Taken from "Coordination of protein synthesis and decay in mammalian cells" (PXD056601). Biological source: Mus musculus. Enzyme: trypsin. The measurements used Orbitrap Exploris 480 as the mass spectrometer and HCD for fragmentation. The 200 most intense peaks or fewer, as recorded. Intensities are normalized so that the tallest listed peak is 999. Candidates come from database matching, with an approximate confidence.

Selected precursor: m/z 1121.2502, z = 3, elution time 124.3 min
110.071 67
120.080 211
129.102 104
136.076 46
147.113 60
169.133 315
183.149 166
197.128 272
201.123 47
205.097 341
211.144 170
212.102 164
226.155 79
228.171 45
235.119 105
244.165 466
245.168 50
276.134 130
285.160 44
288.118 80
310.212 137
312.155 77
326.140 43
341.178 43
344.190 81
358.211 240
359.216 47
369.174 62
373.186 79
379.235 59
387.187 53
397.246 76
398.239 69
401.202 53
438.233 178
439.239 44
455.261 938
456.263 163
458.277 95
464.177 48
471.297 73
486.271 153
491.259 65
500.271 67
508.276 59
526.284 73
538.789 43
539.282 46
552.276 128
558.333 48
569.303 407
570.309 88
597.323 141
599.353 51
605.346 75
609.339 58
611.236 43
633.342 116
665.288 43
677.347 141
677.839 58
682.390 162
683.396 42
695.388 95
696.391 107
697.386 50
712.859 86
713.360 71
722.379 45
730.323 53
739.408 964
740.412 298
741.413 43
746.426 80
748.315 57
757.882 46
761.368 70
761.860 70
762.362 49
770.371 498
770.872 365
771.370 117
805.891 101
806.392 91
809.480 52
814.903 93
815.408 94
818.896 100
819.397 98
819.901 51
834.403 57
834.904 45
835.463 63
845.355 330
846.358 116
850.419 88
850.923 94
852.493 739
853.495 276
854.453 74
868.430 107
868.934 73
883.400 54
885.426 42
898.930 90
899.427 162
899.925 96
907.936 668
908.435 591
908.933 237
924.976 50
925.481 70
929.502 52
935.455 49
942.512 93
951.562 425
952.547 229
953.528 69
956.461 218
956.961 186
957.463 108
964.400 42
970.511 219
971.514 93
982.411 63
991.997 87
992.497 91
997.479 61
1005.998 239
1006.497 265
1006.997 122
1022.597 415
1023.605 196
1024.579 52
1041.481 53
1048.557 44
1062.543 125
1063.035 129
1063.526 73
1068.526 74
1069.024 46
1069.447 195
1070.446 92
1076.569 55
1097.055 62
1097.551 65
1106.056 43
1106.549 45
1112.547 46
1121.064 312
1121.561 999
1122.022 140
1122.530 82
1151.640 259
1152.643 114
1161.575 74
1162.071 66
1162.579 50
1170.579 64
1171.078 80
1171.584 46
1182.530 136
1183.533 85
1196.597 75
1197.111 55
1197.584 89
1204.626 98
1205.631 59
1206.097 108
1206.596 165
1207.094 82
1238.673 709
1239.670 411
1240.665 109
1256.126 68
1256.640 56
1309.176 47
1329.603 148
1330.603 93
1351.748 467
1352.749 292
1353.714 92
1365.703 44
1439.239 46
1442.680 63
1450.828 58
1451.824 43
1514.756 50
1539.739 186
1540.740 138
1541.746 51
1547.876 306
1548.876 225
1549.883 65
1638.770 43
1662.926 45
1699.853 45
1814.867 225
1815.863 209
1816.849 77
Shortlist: {"FGAPLFLSHPHFYNADPVLSEAVLGLNPNPK": "99%"}
Formula: C159H233N39O42
Mass error: -0.2 ppm
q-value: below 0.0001
Species: Mus musculus
Observed mass: 3360.729 Da
Peak labels:
110.07,imm H
120.08,imm F
129.10,y1-H2O
136.08,imm Y
147.11,y1
169.13,PV-CO internal
183.15,PL-CO internal
197.13,PV internal
201.12,LS internal
205.10,b2
211.14,PL internal
212.10,NP internal
226.16,y2-H2O
235.12,HP internal
244.17,y2
245.17,y2 isotope
276.13,b3
288.12,SEA internal
310.21,PVL internal
312.16,DPV internal
341.18,y3-NH3
358.21,y3
359.22,y3 isotope
373.19,b4
387.19,SEAV internal
397.25,PVLS internal
398.24,LGLN internal
401.20,LSEA internal
438.23,y4-NH3
439.24,y4-NH3 isotope
455.26,y4
456.26,y4 isotope
458.28,a5
464.18,YNAD internal
471.30,PLFL internal
486.27,b5
526.28,PVLSE internal
552.28,y5-NH3
569.30,y5
570.31,y5 isotope
597.32,PVLSEA internal
605.35,a6
633.34,b6
682.39,y6
683.40,y6 isotope
695.39,PLFLSH internal
722.38,y7-NH3
739.41,y7
740.41,y7 isotope
741.41,y7 2nd isotope
746.43,b7
757.88,b13 2+
805.89,b14-H2O 2+
806.39,b14-H2O 2+ isotope
814.90,b14 2+
815.41,b14 2+ isotope
835.46,y8-NH3
850.42,b15 2+
850.92,b15 2+ isotope
852.49,y8
853.50,y8 isotope
898.93,b16-H2O 2+
899.43,b16-NH3 2+
899.93,b16-NH3 2+ isotope
907.94,b16 2+
908.44,b16 2+ isotope
908.93,b16 2+ 2nd isotope
951.56,y9
956.46,b17 2+
956.96,b17 2+ isotope
957.46,b17 2+ 2nd isotope
970.51,b9
971.51,b9 isotope
997.48,b18-NH3 2+
1006.00,b18 2+
1006.50,b18 2+ isotope
1007.00,b18 2+ 2nd isotope
1022.60,y10
1023.61,y10 isotope
1062.54,b19 2+
1097.06,b20-H2O 2+
1097.55,b20-H2O 2+ isotope
1106.06,b20 2+
1106.55,b20 2+ isotope
1151.64,y11
1152.64,y11 isotope
1161.58,b21-H2O 2+
1162.07,b21-H2O 2+ isotope
1162.58,b21-H2O 2+ 2nd isotope
1170.58,b21 2+
1171.08,b21 2+ isotope
1171.58,b21 2+ 2nd isotope
1197.58,b22-NH3 2+
1204.63,b11
1205.63,b11 isotope
1206.10,b22 2+
1206.60,b22 2+ isotope
1207.09,b22 2+ 2nd isotope
1238.67,y12
1239.67,y12 isotope
1240.67,y12 2nd isotope
1351.75,y13
1352.75,y13 isotope
1450.83,y14
1451.82,y14 isotope
1514.76,b13
1547.88,y15
1548.88,y15 isotope
1549.88,y15 2nd isotope
1814.87,b16
1815.86,b16 isotope